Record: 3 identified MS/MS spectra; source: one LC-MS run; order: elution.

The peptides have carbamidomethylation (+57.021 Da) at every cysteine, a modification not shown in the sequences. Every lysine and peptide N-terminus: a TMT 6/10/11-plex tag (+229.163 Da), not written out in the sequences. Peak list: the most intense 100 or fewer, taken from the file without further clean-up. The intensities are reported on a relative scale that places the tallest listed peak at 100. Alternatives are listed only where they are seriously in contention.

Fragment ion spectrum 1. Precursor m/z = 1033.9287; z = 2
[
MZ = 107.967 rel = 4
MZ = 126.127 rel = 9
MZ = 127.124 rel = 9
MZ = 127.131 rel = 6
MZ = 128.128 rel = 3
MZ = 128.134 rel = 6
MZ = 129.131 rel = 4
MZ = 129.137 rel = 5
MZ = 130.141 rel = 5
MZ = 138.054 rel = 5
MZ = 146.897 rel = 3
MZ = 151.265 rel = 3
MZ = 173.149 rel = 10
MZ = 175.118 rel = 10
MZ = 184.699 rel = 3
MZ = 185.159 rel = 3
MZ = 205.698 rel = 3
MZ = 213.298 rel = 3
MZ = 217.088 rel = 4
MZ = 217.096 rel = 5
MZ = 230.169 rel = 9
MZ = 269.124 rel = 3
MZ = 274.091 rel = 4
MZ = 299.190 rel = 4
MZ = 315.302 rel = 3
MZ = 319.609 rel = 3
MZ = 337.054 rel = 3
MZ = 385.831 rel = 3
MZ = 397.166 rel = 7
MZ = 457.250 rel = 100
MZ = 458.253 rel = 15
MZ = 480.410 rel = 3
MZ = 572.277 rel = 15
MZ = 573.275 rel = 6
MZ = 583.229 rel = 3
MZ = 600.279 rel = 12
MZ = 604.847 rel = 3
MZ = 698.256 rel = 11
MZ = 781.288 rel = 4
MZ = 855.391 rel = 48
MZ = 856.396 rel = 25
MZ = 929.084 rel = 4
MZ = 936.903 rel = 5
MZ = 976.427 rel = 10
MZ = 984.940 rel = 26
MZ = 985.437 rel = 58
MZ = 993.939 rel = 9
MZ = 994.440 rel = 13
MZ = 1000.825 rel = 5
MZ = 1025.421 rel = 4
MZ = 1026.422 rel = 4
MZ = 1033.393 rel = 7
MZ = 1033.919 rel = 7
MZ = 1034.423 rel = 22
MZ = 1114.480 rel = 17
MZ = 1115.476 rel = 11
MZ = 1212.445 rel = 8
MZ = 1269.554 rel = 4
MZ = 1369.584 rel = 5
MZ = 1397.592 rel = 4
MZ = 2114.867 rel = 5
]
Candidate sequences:
1) S(+79.97)ADDTPSNDPADDPANR, probable, 90%
Chemical formula: C76[13C]4H125N23[15N]O38P; Theoretical neutral mass: 2065.8429 Da
Fragment annotation: 457.25 y4, 985.44 precursor-H3PO4++ isotope, 855.39 y8, 984.94 precursor-H3PO4++, 856.40 y8 isotope, 1114.48 b9-H3PO4, 458.25 y4 isotope, 572.28 y5, 600.28 b4-H3PO4, 698.26 b4, 1115.48 b9-H3PO4 isotope, 175.12 y1, 230.17 tag ion, 126.13 reporter ion, 127.12 reporter ion, 1212.45 b9, 1033.92 precursor++, 397.17 b1, 128.13 reporter ion, 573.28 y5 isotope, 127.13 reporter ion, 1369.58 y13, 130.14 reporter ion, 129.14 reporter ion, 781.29 b5-H2O, 129.13 reporter ion, 1397.59 b12-H3PO4, 583.23 b3, 128.13 reporter ion

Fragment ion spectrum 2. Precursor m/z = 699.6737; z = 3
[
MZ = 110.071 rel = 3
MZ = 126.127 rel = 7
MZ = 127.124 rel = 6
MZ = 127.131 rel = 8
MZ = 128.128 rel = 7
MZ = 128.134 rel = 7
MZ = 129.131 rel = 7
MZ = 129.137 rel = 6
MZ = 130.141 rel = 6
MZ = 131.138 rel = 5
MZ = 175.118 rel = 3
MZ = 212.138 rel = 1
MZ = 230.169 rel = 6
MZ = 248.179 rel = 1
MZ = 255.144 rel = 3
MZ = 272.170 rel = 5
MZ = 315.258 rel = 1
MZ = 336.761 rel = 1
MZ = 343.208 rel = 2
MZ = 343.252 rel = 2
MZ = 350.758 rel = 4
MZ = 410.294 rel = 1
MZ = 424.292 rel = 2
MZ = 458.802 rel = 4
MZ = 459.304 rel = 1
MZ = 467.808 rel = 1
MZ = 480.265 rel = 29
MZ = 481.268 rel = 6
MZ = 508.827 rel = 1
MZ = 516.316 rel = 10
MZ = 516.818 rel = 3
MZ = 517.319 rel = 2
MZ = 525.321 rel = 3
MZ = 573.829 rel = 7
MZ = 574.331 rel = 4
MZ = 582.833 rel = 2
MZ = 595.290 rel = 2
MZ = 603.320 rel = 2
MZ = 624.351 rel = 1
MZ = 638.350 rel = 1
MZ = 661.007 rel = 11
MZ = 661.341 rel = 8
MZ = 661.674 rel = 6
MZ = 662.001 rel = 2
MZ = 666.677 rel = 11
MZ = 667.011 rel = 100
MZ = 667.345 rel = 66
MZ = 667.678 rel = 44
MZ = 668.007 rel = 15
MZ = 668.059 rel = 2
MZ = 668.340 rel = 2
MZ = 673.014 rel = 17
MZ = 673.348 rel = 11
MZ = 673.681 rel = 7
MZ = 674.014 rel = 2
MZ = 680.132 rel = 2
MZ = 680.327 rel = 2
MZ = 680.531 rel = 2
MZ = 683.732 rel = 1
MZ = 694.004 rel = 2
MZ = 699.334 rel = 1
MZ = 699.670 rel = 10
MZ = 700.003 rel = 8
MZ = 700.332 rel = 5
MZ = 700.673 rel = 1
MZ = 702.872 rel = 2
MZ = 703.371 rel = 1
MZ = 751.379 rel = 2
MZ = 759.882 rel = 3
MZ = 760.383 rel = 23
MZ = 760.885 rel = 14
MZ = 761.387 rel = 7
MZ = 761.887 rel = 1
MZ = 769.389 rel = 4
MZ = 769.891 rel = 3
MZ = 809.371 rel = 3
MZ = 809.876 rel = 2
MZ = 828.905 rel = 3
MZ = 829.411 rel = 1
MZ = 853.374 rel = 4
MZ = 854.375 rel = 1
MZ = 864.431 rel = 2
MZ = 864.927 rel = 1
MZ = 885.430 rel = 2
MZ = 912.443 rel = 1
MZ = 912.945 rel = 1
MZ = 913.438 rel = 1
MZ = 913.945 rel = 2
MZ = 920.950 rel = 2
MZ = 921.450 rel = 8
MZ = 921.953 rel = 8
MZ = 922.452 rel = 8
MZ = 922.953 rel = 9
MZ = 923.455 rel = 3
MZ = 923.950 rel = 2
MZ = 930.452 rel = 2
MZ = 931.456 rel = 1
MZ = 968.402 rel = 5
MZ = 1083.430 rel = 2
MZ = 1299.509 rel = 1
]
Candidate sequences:
1) LKFS(+79.97)DDEEDHAPR, confident, 99%
Chemical formula: C82[13C]8H140N21[15N]2O32P; Theoretical neutral mass: 2095.9981 Da
Fragment annotation: 667.01 precursor-H3PO4+++, 667.35 precursor-H3PO4+++ isotope, 667.68 precursor-H3PO4+++ 2nd isotope, 480.27 y4, 760.38 b9-H3PO4++, 668.01 precursor-H3PO4+++ 3rd isotope, 760.89 b9-H3PO4++ isotope, 699.67 precursor+++, 516.32 b5-H3PO4++, 127.13 reporter ion, 700.00 precursor+++ isotope, 573.83 b6-H3PO4++, 128.13 reporter ion, 128.13 reporter ion, 129.13 reporter ion, 761.39 b9-H3PO4++ 2nd isotope, 126.13 reporter ion, 129.14 reporter ion, 481.27 y4 isotope, 230.17 tag ion, 130.14 reporter ion, 127.12 reporter ion, 131.14 reporter ion, 700.33 precursor+++ 2nd isotope, 272.17 y2, 968.40 y8, 853.37 y7, 350.76 b2++, 458.80 b4-H3PO4++, 574.33 b6-H3PO4++ isotope, 110.07 imm. H, 255.14 y2-NH3, 175.12 y1, 809.37 b9++, 516.82 b5-H3PO4++ isotope, 702.87 b8-H3PO4++, 595.29 y5, 424.29 b3++, 864.43 b11-H3PO4++, 343.25 b1, 517.32 b5-H3PO4++ 2nd isotope, 809.88 b9++ isotope, 1083.43 y9, 343.21 y3, 700.67 precursor+++ 3rd isotope, 638.35 b7-H3PO4++, 761.89 b9-H3PO4++ 3rd isotope, 459.30 b4-H3PO4++ isotope, 854.38 y7 isotope, 315.26 a1, 864.93 b11-H3PO4++ isotope, 703.37 b8-H3PO4++ isotope, 1299.51 y11-H3PO4

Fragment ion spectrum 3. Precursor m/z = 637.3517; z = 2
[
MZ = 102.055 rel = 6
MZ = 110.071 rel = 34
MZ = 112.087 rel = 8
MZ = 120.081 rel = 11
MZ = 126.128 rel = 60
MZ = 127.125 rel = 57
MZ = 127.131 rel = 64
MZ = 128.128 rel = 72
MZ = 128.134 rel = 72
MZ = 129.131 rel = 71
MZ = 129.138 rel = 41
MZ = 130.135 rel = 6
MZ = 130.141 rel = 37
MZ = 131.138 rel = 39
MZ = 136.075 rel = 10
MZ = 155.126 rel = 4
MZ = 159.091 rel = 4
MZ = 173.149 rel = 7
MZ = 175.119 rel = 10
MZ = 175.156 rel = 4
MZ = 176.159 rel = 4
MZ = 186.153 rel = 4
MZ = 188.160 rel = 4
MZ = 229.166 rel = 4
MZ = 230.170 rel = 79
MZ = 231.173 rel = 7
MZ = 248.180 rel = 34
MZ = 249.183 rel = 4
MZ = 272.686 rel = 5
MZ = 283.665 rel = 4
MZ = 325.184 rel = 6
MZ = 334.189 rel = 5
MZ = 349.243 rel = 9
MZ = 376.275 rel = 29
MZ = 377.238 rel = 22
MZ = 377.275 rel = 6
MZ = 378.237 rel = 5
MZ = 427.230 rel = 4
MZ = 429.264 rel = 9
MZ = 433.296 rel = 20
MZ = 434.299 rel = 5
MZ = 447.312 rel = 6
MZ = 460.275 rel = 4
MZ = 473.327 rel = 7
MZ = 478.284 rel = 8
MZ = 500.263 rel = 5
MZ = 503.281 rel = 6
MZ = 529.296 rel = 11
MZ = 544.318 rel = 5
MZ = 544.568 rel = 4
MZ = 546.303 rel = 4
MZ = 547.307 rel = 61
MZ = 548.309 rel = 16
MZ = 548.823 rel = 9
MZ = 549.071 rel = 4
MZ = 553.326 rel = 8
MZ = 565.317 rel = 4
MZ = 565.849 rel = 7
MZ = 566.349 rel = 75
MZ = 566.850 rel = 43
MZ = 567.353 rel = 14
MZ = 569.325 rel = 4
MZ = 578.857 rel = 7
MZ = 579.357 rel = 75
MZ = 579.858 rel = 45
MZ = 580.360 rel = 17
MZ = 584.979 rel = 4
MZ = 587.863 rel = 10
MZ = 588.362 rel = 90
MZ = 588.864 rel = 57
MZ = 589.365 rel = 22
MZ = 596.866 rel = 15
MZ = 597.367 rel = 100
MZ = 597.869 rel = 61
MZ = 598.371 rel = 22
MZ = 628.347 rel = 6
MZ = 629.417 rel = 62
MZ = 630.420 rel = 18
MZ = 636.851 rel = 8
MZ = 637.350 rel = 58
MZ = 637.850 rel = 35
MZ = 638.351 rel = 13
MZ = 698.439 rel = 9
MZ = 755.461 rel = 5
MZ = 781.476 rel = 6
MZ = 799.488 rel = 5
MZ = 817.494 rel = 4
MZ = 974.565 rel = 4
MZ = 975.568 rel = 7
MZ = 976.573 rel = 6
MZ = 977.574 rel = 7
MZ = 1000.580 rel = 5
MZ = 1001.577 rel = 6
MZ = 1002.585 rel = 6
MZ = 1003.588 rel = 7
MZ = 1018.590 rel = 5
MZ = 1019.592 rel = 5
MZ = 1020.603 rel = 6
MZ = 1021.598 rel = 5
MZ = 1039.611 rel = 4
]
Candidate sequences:
1) FTS(+79.97)PVGK, confident, 99%
Chemical formula: C50[13C]8H95N10[15N]2O17P; Theoretical neutral mass: 1272.6885 Da
Fragment annotation: 588.36 precursor-H3PO4++, 230.17 tag ion, 128.13 reporter ion, 128.13 reporter ion, 129.13 reporter ion, 127.13 reporter ion, 629.42 y4, 547.31 b3-H3PO4, 126.13 reporter ion, 637.35 precursor++, 127.13 reporter ion, 588.86 precursor-H3PO4++ isotope, 129.14 reporter ion, 131.14 reporter ion, 130.14 reporter ion, 637.85 precursor++ isotope, 376.28 y1, 589.37 precursor-H3PO4++ 2nd isotope, 377.24 b1, 433.30 y2, 630.42 y4 isotope, 548.31 b3-H3PO4 isotope, 638.35 precursor++ 2nd isotope, 120.08 imm. F, 349.24 a1, 698.44 y5-H3PO4, 478.28 b2, 231.17 tag ion isotope, 628.35 precursor-H2O++, 377.28 y1 isotope, 130.14 reporter ion, 799.49 y6-H3PO4, 434.30 y2 isotope, 460.28 b2-H2O

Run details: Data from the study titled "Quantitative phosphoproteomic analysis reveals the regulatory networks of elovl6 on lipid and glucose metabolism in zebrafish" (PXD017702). Sample source (organism): Danio rerio. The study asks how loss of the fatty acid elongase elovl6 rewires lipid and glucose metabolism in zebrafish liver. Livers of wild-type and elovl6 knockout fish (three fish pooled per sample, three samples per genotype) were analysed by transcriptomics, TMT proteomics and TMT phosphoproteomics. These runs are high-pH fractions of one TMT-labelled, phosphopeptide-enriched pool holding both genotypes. Sample details: material: liver; extract: IMAC phosphopeptide enrichment; tmt mix: wild type and elovl6 knockout livers. Digested with trypsin. MS2 spectra: HCD, acquired on Q Exactive Plus.